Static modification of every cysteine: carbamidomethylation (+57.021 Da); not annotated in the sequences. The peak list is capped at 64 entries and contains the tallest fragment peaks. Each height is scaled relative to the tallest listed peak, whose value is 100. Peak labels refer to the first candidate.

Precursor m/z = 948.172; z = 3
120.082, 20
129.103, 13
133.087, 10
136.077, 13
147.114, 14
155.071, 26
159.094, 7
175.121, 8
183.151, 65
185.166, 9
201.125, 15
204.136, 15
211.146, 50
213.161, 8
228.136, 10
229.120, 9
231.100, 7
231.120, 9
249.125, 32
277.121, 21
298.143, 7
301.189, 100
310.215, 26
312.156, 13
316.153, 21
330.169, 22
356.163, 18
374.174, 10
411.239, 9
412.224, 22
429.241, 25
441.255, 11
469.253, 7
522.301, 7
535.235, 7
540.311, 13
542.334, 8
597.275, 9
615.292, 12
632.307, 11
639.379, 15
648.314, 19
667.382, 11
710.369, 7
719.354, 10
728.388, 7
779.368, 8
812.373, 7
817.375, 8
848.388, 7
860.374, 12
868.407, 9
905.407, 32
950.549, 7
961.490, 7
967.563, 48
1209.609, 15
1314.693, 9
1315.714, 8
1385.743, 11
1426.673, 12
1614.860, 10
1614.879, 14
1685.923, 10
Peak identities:
147.11 → y1
204.14 → y2
301.19 → y3
542.33 → y5
967.56 → y9
1614.86 → y15
1685.92 → y16
277.12 → b2
374.17 → b3
129.10 → y1-H2O
411.24 → y4-H2O
412.22 → y4-NH3
356.16 → b3-H2O
469.25 → b4-H2O
249.13 → a2
298.14 → internal EAP
310.22 → internal PIV
312.16 → internal VTE-H2O
330.17 → internal VTE
429.24 → internal VTEV
540.31 → internal PIVTE
639.38 → internal PIVTEV
648.31 → internal PEGNHL
667.38 → internal PQSILQ
120.08 → imm(F)
Top candidate: EFPIVTEVIEAPEGNHLPQSILQPGK (confidence 90%)
Modified residues: none; Molecular formula: C129H204N32O40; Intensity explained: 50%; Cleavages seen: 9 of 25; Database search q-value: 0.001; Protein: Protein THEMIS (THEMIS, Q8N1K5); Position in protein: 280-305; Species: Homo sapiens; Measured neutral mass: 2841.494 Da

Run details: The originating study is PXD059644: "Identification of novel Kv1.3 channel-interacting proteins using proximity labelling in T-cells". The biological source of the sample is Homo sapiens. Sample details: strain: Jurkat clone E6-1; material: cells; medium: RPMI-1640 with 10% FBS. For digestion, trypsin was used. Mass spectrometer used: Q Exactive. Fragment peaks have been charge-reduced to 1+ wherever their charge could be determined.